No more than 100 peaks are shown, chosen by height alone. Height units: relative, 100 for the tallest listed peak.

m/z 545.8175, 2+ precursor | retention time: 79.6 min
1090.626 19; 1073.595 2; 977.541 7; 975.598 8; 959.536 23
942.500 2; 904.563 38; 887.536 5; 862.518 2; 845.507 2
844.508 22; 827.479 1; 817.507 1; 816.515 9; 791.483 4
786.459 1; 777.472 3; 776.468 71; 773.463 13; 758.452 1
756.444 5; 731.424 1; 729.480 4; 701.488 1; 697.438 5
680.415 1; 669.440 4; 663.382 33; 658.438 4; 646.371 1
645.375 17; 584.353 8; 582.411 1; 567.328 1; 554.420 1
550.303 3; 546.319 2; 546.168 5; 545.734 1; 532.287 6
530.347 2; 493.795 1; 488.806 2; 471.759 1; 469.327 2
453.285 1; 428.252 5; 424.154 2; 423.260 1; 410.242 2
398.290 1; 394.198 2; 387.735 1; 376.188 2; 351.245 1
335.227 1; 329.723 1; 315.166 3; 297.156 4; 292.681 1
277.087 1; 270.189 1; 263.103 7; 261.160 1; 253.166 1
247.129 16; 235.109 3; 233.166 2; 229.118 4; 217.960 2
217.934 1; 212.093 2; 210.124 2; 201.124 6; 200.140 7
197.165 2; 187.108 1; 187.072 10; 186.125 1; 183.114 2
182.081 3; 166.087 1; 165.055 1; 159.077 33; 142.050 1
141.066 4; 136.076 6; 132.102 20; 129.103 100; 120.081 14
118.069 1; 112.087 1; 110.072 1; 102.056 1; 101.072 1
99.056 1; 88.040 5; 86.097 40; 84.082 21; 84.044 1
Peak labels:
m/z 776.468: y6
m/z 86.097: imm L/I
m/z 904.563: y7
m/z 663.382: y5
m/z 159.077: a2
m/z 959.536: b8
m/z 844.508: b7
m/z 84.082: imm K-NH3
m/z 132.102: y1
m/z 1090.626: p
m/z 645.375: y5-H2O
m/z 247.129: y2
m/z 120.081: imm F
m/z 187.072: b2
m/z 816.515: a7
m/z 975.598: y8
m/z 584.353: b5
m/z 263.103: int. FD
m/z 200.140: int. AK
m/z 532.287: int. RIFD
m/z 887.536: y7-NH3
m/z 697.438: b6
m/z 428.252: b4
m/z 88.040: a1
m/z 229.118: y2-H2O
m/z 669.440: a6
m/z 297.156: b3-H2O
m/z 315.166: b3
m/z 235.109: int. FD-CO
m/z 777.472: y6 13C
m/z 233.166: int. IF-CO
m/z 469.327: int. AKIR
m/z 530.347: int. IRIF
m/z 410.242: b4-H2O
m/z 845.507: b7 13C
m/z 394.198: y3
m/z 376.188: y3-H2O
m/z 942.500: b8-NH3
m/z 680.415: b6-NH3
m/z 261.160: int. IF
m/z 567.328: b5-NH3
m/z 398.290: int. KIR
m/z 292.681: b5^2
m/z 471.759: b8-NH3^2
m/z 827.479: b7-NH3
m/z 758.452: y6-H2O
m/z 112.087: imm R-NH3
Top candidate: DAKIRIFDL
Conf.: secure
Modified residues: none
Monoisotopic mass: 1089.6182 Da
Intensity explained: 70%
Bond coverage: 8 of 8
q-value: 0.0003
Order not shown by the fragments: none

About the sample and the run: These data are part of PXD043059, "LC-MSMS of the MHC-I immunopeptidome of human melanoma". The sample was obtained from Homo sapiens. Experimental condition: extract: MHC class I immunoprecipitated peptides. Protease: none. MS instrument: orbitrap.